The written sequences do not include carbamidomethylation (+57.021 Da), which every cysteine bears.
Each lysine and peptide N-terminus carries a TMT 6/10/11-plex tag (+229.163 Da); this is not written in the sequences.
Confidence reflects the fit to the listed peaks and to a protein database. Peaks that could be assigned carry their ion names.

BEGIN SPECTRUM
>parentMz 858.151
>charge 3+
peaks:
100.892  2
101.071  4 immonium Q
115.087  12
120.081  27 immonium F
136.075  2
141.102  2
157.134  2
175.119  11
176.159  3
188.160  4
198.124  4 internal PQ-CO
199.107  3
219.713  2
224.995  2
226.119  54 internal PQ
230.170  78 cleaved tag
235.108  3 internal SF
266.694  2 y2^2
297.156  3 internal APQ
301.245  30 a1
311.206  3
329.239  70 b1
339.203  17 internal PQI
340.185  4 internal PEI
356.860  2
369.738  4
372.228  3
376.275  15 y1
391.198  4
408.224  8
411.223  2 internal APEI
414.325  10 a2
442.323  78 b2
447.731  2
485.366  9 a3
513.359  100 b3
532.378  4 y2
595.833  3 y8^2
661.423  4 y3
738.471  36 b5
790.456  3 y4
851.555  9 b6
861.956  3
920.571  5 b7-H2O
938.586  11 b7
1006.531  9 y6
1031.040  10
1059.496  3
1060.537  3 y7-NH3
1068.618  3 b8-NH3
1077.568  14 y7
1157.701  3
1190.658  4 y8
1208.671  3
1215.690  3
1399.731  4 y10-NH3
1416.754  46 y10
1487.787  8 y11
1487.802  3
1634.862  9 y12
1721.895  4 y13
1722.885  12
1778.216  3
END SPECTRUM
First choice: VLAPQISFAPEIASEEERK
Confidence: very high
Molecular formula: C110[13C]8H192N26[15N]2O35
Bond coverage: 15 of 18
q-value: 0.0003
Protein match: Ribosyldihydronicotinamide dehydrogenase [quinone] (NQO2, P16083)
Position in protein: 184-202
Taxon: Homo sapiens
Residues whose order the peaks leave open: P4-Q5, P10-E11, S14-E15

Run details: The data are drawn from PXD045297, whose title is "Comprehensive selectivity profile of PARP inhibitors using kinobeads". Sample origin: Homo sapiens. Sample details: material: lysate mix of HEK293, K-562, HepG2 cells and placenta; method: kinobeads pull-down, TMT labelled. Enzyme: trypsin.